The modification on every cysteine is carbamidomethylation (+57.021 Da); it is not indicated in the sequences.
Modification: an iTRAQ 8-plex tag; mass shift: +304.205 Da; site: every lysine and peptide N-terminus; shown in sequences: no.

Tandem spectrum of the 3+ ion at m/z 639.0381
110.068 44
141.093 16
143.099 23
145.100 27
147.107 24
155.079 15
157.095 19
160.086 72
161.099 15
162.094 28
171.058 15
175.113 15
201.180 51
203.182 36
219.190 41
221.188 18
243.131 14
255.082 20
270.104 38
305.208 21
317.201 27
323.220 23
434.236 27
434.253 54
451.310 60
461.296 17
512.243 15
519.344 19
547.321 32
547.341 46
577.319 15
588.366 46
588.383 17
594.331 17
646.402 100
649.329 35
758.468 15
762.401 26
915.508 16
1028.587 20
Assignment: ELVPGDLEAVHK
Estimated confidence: confident
Modifications: only the fixed ones
Theoretical neutral mass: 1914.1036 Da
Precursor error: -5.8 ppm
Intensity explained: 33%
Backbone bonds with an ion: 8 of 11
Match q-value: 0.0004
Source protein: Solute carrier family 38 member 10 (Slc38a10, Q5I012)
Residues: 846-857
Protein's organism: Mus musculus
Precursor neutral mass: 1914.092 Da
Peak identities: y1 (451.310) | y2 (588.383) | y4 (758.468) | b1 (434.253) | b2 (547.341) | b3 (646.402) | b6 (915.508) | b7 (1028.587) | a2 (519.344) | imm(H) (110.068)

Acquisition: Organism(s): Mus musculus. Recorded for this sample: material: cultured fibroblast cells; time: 24 h treatment; medium: DMEM with 10% fetal bovine serum; mixed in run: normal NIH-3T3 and Ras-transformed NIH-3T3 cells treated with vehicle (DMSO), geldanamycin, PU-H71 or pochoxime A. Digestion was done with trypsin. Instrument used: TripleTOF 5600.